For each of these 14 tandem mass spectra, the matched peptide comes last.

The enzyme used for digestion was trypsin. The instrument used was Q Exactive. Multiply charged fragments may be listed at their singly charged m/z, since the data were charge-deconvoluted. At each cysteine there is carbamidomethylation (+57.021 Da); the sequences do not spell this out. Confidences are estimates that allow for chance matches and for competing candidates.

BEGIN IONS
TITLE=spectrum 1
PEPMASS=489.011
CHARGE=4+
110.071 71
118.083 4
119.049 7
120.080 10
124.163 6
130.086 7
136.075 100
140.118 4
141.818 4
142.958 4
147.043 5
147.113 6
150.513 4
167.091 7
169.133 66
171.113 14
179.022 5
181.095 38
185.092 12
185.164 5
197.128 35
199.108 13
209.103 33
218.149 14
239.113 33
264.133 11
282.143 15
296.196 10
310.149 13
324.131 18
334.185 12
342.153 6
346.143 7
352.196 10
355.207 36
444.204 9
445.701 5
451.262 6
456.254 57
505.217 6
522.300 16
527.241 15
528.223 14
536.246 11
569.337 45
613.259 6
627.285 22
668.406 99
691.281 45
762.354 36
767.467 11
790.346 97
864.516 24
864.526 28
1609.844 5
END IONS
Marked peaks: y1 +K 147.113; y2 +A 218.149; y3 +H 355.207; y4 +T 456.254; y5 +I 569.337; y6 +V 668.406; y7 +V 767.467; y8 +P 864.526; b4 505.217; b6 +AD 691.281; b6++ 346.143; b7 +V 790.346; b8++ +P 444.204; y1-NH3 130.086; b10-H2O++ 536.246; a7 762.354; internal-VP-CO 169.133; internal-PT-CO 171.113; internal-PT-H2O 181.095; internal-VP 197.128; internal-PT 199.108; internal-HA 209.103; internal-TH 239.113; internal-PVV 296.196; internal-THA 310.149; internal-HAD 324.131; internal-ITH-H2O 334.185; internal-GFH 342.153; internal-ITH 352.196; internal-VITH 451.262; H immonium 110.071; F immonium 120.080; Y immonium 136.075
Sequence: YGFHADVPTTPVVITHAK
Confidence: 0.99
Theoretical neutral mass: 1952.0156 Da

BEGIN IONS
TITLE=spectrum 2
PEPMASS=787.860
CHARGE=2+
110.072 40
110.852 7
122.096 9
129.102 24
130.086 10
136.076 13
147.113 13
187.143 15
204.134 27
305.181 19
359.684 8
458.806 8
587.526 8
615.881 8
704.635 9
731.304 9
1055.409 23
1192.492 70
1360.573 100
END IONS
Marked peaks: y1 +K 147.113; y2 +G 204.134; y3 +T 305.181; y10 1192.492; y12 +PA 1360.573; y1-H2O 129.102; y1-NH3 130.086; a2 187.143; H immonium 110.072; Y immonium 136.076
Sequence: ITPAHDENDYNTGK
Confidence: 0.99
Theoretical neutral mass: 1573.7009 Da

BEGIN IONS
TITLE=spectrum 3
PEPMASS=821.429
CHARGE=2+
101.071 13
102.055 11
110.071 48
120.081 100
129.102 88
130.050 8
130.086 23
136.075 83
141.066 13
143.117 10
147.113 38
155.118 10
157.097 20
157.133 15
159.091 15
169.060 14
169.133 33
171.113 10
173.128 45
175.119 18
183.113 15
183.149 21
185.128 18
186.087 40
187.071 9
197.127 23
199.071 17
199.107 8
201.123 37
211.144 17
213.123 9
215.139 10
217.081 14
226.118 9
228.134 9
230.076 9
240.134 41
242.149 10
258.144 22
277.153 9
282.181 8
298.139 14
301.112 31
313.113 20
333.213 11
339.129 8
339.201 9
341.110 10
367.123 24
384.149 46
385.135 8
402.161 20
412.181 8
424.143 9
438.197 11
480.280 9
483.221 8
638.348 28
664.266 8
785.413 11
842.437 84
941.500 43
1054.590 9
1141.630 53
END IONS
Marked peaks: y1 +K 147.113; y3 +SV 333.213; y4 +F 480.280; y6 +GT 638.348; y7 +F 785.413; y8 +G 842.437; y9 +V 941.500; y10 +L 1054.590; y11 +S 1141.630; b2 +AN 186.087; b3 +D 301.112; b4 +T 402.161; y1-H2O 129.102; y1-NH3 130.086; b2-NH3 169.060; b4-H2O 384.149; b4-NH3 385.135; b5-H2O 483.221; F immonium 120.081
Sequence: ANDTVSLVGFGTFSVK
Confidence: 0.99
Theoretical neutral mass: 1640.8410 Da

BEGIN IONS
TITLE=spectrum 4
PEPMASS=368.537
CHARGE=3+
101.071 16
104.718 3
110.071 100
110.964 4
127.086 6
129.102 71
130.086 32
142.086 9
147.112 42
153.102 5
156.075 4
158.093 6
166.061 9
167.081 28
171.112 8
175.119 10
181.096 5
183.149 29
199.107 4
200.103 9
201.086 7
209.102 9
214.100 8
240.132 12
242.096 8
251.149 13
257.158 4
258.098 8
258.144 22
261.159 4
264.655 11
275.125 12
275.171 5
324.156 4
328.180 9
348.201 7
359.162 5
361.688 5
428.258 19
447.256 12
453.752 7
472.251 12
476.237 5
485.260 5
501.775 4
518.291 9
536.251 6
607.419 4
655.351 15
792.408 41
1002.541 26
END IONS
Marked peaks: y1 +K 147.112; y2 +Q 275.171; y4 +TA 447.256; y5 +A 518.291; y6 +H 655.351; y6++ 328.180; y7 +H 792.408; y9 +PI 1002.541; y9++ 501.775; b2 +TP 199.107; y1-H2O 129.102; y1-NH3 130.086; y2-H2O 257.158; y2-NH3 258.144; b2-H2O 181.096; a2 171.112; internal-AQ 200.103; internal-HA 209.102; internal-IH 251.149; internal-HH 275.125; internal-PIH 348.201; internal-PIHH 485.260; Q immonium 101.071; H immonium 110.071
Sequence: TPIHHATAQK
Confidence: 0.99
Theoretical neutral mass: 1102.5883 Da

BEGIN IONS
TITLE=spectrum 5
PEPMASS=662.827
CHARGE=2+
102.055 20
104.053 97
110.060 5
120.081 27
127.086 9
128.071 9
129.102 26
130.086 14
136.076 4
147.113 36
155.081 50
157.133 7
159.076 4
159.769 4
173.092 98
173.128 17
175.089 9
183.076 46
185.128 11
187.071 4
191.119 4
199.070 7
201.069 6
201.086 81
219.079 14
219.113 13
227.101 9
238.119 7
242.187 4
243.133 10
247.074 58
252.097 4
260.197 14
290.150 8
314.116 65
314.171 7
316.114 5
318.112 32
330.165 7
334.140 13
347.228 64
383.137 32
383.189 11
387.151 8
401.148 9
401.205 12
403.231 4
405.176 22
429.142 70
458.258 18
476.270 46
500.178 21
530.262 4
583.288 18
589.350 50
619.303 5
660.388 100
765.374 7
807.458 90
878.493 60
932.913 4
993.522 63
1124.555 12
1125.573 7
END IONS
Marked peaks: y1 +K 147.113; y2 +L 260.197; y3 +S 347.228; y4 +E 476.270; y5 +I 589.350; y6 +A 660.388; y7 +F 807.458; y8 +A 878.493; y9 +D 993.522; y10 +M 1124.555; b2 +EA 201.086; y1-H2O 129.102; y1-NH3 130.086; y2-H2O 242.187; y4-H2O 458.258; b2-H2O 183.076; b3-H2O 314.116; b4-H2O 429.142; b5-H2O 500.178; a1 102.055; a2 173.092; internal-AI-CO 157.133; internal-DA-CO 159.076; internal-AI 185.128; internal-DA 187.071; internal-AF-CO 191.119; internal-MD-CO 219.079; internal-AF 219.113; internal-IE 243.133; internal-MD 247.074; internal-AFA 290.150; internal-AIE 314.171; internal-AMD 318.112; internal-IES 330.165; internal-DAF 334.140; internal-AIES 401.205; internal-AFAI 403.231; internal-DAFA 405.176; M immonium 104.053; F immonium 120.081
Sequence: EAMDAFAIESLK
Confidence: 0.99
Theoretical neutral mass: 1323.6381 Da

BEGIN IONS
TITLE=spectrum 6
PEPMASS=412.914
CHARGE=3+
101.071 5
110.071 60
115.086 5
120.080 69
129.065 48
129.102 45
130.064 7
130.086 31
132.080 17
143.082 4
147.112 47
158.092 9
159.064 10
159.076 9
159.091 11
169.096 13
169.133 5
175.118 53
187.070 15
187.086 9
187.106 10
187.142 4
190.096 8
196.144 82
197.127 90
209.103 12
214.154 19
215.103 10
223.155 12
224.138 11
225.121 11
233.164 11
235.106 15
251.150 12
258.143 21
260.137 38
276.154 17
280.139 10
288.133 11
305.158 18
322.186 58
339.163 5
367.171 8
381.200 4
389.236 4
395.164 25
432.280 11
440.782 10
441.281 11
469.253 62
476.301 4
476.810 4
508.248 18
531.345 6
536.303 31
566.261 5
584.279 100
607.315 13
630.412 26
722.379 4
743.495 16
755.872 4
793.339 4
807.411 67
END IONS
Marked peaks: y1 +K 147.112; y4 +ATL 432.280; y5 +V 531.345; y6 +V 630.412; y7 +I 743.495; y8++ +H 440.782; y9++ +A 476.301; b2 +VD 215.103; b6 607.315; y1-H2O 129.102; y1-NH3 130.086; b4-H2O 339.163; a2 187.106; a3 258.143; H immonium 110.071; y8++ isotope 441.281
Sequence: VDAAHIVVATLK
Confidence: 0.99
Theoretical neutral mass: 1235.7238 Da

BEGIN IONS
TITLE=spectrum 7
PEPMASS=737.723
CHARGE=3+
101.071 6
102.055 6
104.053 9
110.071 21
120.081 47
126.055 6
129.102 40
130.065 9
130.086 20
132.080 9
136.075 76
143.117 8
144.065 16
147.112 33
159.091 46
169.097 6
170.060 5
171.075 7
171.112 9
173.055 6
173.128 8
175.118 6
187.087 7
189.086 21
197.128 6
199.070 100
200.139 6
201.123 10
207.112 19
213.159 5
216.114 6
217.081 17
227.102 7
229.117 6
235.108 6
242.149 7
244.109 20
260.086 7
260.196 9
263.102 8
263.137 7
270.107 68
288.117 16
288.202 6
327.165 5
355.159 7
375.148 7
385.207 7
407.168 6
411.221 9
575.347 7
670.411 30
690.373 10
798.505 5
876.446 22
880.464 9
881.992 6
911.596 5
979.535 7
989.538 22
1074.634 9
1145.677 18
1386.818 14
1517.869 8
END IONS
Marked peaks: y1 +K 147.112; y2 +L 260.196; y6 670.411; y7 +K 798.505; y8 +L 911.596; y10 +AY 1145.677; y13 +AGI 1386.818; y14 +M 1517.869; b2 +DT 217.081; b3 +A 288.117; y1-H2O 129.102; y1-NH3 130.086; b2-H2O 199.070; b3-H2O 270.107; a2 189.086; internal-GI-CO 143.117; internal-GI 171.112; internal-AY-CO 207.112; internal-GW-CO 216.114; internal-PE 227.102; internal-AY 235.108; internal-AGI 242.149; internal-GW 244.109; internal-GWM 375.148; internal-YGW 407.168; internal-PEIA 411.221; E immonium 102.055; M immonium 104.053; Y immonium 136.075; W immonium 159.091
Sequence: DTAYGWMAGIAYLKPEIALK
Confidence: 0.99
Theoretical neutral mass: 2210.1446 Da

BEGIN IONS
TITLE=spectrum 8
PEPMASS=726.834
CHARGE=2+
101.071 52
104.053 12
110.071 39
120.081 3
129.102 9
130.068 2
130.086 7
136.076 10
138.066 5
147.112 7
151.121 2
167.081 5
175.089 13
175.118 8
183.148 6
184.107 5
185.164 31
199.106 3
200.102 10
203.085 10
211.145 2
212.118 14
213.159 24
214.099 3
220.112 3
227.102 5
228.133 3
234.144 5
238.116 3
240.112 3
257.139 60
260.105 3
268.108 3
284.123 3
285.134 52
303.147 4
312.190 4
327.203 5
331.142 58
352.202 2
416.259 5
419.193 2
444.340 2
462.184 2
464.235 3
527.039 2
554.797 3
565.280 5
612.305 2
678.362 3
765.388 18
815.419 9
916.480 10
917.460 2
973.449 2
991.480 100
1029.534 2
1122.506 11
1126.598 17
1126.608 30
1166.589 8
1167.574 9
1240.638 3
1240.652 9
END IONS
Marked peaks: y1 +R 175.118; y3 +LQ 416.259; y6 +GYE 765.388; y8 +PE 991.480; y9 +M 1122.506; b2 +MA 203.085; b3 +Q 331.142; b4 +M 462.184; a2 175.089; a3 303.147; internal-PEG 284.123; Q immonium 101.071; M immonium 104.053; Y immonium 136.076
Sequence: MAQMPEGYELQR
Confidence: 0.99
Theoretical neutral mass: 1451.6537 Da

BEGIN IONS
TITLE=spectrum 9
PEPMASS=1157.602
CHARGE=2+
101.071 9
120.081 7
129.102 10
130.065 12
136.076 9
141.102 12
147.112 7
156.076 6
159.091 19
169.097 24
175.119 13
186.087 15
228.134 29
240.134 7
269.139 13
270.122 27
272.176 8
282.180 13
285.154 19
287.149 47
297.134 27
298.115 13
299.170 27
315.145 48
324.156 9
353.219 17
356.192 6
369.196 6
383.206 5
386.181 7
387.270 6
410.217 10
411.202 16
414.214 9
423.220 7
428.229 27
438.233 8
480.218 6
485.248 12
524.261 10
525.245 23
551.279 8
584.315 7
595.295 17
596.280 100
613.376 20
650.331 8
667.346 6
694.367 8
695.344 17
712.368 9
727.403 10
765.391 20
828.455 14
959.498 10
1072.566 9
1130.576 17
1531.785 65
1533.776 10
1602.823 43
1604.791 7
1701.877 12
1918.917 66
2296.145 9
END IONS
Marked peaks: y1 +R 175.119; y3 +VL 387.270; y5 +PE 613.376; y6 +N 727.403; y7 +T 828.455; y8 +M 959.498; y9 +L 1072.566; y11++ +NF 667.346; y13 +PT 1531.785; y14 +A 1602.823; y15 +V 1701.877; b2 +QW 315.145; b3 +I 428.229; b6 +NAV 712.368; b2-H2O 297.134; b2-NH3 298.115; b3-H2O 410.217; b3-NH3 411.202; b4-H2O 524.261; b4-NH3 525.245; b5-H2O 595.295; b5-NH3 596.280; b6-H2O 694.367; b6-NH3 695.344; b7-H2O 765.391; a1 101.071; a2 287.149; internal-AP-CO 141.102; internal-AP 169.097; internal-NA 186.087; internal-IN 228.134; internal-NAV 285.154; internal-INA 299.170; internal-NAVA 356.192; internal-WIN 414.214; internal-WINA 485.248; F immonium 120.081; W immonium 159.091
Sequence: QWINAVAPTNFLMTNPEVLR
Confidence: 0.99
Theoretical neutral mass: 2313.1940 Da

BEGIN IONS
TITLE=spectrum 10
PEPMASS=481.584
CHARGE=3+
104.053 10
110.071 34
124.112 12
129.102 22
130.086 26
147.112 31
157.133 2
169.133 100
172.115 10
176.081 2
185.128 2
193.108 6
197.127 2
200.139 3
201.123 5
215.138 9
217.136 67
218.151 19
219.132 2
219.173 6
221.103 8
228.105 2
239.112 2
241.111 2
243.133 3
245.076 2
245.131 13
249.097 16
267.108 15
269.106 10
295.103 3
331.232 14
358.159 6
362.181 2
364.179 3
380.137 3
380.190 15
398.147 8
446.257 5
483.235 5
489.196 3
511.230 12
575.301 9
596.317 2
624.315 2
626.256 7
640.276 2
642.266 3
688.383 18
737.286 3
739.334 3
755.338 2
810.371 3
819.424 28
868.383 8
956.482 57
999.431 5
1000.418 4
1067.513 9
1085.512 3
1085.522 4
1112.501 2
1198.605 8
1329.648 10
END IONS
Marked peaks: y1 +K 147.112; y2 +A 218.151; y3 +L 331.232; y4 +D 446.257; y5 +E 575.301; y6 +L 688.383; y7 +M 819.424; y8 +H 956.482; y9 +E 1085.522; y10 +I 1198.605; y11 +M 1329.648; b2 +LM 245.131; b5 +IEH 624.315; b9 1112.501; y1-H2O 129.102; y1-NH3 130.086; y2-H2O 200.139; y2-NH3 201.123; y9-H2O 1067.513; a2 217.136; a5 596.317; internal-LA-CO 157.133; internal-LA 185.128; internal-IE-CO 215.138; internal-EH-CO 239.112; internal-HM-CO 241.111; internal-IE 243.133; internal-ED 245.076; internal-EH-H2O 249.097; internal-EH 267.108; internal-HM 269.106; internal-LED 358.159; internal-IEH-H2O 362.181; internal-EHM-H2O 380.137; internal-IEH 380.190; internal-EHM 398.147; internal-MLED 489.196; internal-MIEH 511.230; M immonium 104.053; H immonium 110.071
Sequence: LMIEHMLEDLAK
Confidence: 0.99
Theoretical neutral mass: 1441.7309 Da

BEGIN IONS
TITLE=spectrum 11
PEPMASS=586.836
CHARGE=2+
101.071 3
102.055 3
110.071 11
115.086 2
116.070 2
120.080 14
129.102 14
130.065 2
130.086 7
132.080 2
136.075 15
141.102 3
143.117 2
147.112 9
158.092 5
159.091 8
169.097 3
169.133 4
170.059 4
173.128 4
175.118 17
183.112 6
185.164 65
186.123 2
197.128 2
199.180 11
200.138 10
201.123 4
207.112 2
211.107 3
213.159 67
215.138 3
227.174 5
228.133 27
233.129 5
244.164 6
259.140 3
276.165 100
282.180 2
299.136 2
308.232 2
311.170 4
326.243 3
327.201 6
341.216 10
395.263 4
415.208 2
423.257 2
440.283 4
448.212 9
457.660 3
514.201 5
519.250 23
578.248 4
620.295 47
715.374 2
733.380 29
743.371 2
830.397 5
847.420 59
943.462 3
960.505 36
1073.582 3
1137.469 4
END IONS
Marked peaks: y1 +R 175.118; y2 +T 276.165; y4 +GD 448.212; y5 +A 519.250; y6 +T 620.295; y7 +L 733.380; y8 +N 847.420; y9 +I 960.505; y10 +L 1073.582; b2 +VL 213.159; b3 +I 326.243; b4 +N 440.283; y1-NH3 158.092; y2-NH3 259.140; y7-H2O 715.374; y8-NH3 830.397; y8-H2O++ 415.208; b3-H2O 308.232; b4-NH3 423.257; a2 185.164; internal-LT-H2O 197.128; internal-LI-CO 199.180; internal-IN-CO 200.138; internal-LT 215.138; internal-LI 227.174; internal-IN 228.133; internal-LIN 341.216
Sequence: VLINLTAGDTR
Confidence: 0.99
Theoretical neutral mass: 1171.6561 Da

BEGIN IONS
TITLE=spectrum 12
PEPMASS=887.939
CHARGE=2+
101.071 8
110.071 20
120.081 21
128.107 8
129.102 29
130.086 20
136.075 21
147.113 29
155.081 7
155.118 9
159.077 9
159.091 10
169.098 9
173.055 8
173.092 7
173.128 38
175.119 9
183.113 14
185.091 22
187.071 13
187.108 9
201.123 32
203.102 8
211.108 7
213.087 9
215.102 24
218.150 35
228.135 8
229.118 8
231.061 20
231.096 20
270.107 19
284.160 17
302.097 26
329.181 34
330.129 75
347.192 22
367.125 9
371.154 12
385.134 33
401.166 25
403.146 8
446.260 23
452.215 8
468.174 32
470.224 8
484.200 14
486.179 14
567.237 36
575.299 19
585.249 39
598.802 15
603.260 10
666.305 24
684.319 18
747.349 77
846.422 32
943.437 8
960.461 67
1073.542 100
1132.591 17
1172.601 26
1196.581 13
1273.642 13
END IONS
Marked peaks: y1 +K 147.113; y2 +A 218.150; y3 +E 347.192; y4 +V 446.260; y5 +E 575.299; y7 +GD 747.349; y8 +V 846.422; y9 +N 960.461; y10 +L 1073.542; b2 +VD 215.102; b3 +D 330.129; b4 +A 401.166; b6 +TT 603.260; y1-H2O 129.102; y1-NH3 130.086; y2-NH3 201.123; y3-H2O 329.181; y9-NH3 943.437; b5-H2O 484.200; b6-H2O 585.249; b7-H2O 684.319; a2 187.108; internal-AT-H2O 155.081; internal-DA-CO 159.077; internal-GD 173.055; internal-AT 173.092; internal-TT-H2O 185.091; internal-DA 187.071; internal-TT 203.102; internal-EV-H2O 211.108; internal-LN 228.135; internal-EV 229.118; internal-DD 231.061; internal-DDA 302.097; internal-DDAT 403.146
Sequence: VDDATTVLNVGDEVEAK
Confidence: 0.99
Theoretical neutral mass: 1773.8632 Da

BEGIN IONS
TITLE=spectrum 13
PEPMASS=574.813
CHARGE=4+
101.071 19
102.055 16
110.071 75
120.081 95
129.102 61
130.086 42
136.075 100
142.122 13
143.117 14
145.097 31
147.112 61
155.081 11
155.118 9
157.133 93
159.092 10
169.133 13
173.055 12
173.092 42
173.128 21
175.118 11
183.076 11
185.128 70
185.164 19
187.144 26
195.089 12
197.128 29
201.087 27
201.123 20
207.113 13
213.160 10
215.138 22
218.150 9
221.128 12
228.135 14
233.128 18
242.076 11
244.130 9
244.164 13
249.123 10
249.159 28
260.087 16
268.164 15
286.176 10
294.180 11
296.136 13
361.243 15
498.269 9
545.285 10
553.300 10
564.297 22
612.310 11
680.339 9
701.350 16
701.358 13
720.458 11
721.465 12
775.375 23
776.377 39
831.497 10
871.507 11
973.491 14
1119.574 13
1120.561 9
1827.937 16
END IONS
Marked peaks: y1 +K 147.112; y2 +A 218.150; y3++ +A 145.097; y6 +TSS 564.297; y7 +H 701.358; y11 1119.574; b2 +LA 185.128; y1-H2O 129.102; y1-NH3 130.086; y2-NH3 201.123; a2 157.133; internal-TAA 244.130; internal-ALT-H2O 268.164; internal-ALT 286.176; internal-TGH 296.136; E immonium 102.055; H immonium 110.071; F immonium 120.081
Sequence: LALTAAETGHLVFGTLHTSSAAK
Confidence: 0.85
Theoretical neutral mass: 2295.2223 Da

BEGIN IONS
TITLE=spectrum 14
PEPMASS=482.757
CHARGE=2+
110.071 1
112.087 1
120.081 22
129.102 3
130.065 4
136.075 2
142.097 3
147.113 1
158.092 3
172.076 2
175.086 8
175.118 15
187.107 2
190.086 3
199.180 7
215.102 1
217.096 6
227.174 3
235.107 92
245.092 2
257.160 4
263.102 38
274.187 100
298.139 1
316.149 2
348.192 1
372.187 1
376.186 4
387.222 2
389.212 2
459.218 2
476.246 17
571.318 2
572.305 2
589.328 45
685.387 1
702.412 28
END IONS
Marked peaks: y1 +R 175.118; y2 +V 274.187; y3 +D 389.212; y4 +S 476.246; y5 +L 589.328; y6 +I 702.412; b2 +DF 263.102; b3 +I 376.186; y1-NH3 158.092; y2-NH3 257.160; y3-NH3 372.187; y4-NH3 459.218; y5-H2O 571.318; y5-NH3 572.305; y6-NH3 685.387; b2-H2O 245.092; a2 235.107; a3 348.192; internal-DV-CO 187.107; internal-IL-CO 199.180; internal-DV 215.102; internal-IL 227.174; internal-LSD-H2O 298.139; internal-LSD 316.149; R-NH3 immonium 112.087; F immonium 120.081
Sequence: DFILSDVR
Confidence: 0.99
Theoretical neutral mass: 963.5025 Da